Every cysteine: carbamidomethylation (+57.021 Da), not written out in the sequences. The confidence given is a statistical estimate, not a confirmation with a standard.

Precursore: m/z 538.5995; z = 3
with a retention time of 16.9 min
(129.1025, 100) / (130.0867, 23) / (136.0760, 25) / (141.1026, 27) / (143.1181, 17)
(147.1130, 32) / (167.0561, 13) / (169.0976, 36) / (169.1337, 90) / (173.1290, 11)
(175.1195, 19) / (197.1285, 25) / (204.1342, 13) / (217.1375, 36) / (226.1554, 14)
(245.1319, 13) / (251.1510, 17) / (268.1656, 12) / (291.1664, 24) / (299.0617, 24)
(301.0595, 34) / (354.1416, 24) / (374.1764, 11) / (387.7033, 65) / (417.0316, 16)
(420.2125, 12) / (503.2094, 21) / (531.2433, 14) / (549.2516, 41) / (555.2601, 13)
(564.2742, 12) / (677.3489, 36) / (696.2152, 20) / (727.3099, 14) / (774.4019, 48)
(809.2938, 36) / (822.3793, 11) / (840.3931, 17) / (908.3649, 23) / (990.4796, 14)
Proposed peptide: LMELHTDPKEESGK (prob. 0.99)
Formula: C68H112N18O25S
Theoretical neutral mass: 1612.7767 Da
Mass error: -0.0 ppm
Protein: Small ribosomal subunit protein eS1 (RPS3A, O97313)
Position in protein: 228-241
Organism: Plasmodium falciparum
Fragment ions: y1-H2O = 129.1025 | y7++ = 387.7033 | y7 = 774.4019 | y5 = 549.2516 | a2 = 217.1375 | y6 = 677.3489 | y1 = 147.1130 | y3 = 291.1664 | HTD internal = 354.1416 | y1-NH3 = 130.0867 | LH internal = 251.1510 | b7 = 840.3931 | y5-H2O = 531.2433 | y9 = 990.4796 | PK internal = 226.1554 | y2 = 204.1342 | y10-H2O++ = 555.2601 | b2 = 245.1319 | y4 = 420.2125 | y10++ = 564.2742 | b7-H2O = 822.3793 | b3 = 374.1764

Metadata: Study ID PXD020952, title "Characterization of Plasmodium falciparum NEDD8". The sample was sourced from Plasmodium falciparum D10. The sample: strain: D10; material: asexual erythrocytic stage parasites (saponin-isolated); genotype: expressing HA-tagged PfNEDD8; treatment: anti-HA immunoprecipitation; medium: RPMI1640-albumax in human erythrocytes; time: asynchronous culture; extract: anti-HA immunoprecipitate, in-gel trypsin digest. The protease here was trypsin. Instrument and fragmentation method: Q Exactive HF, HCD.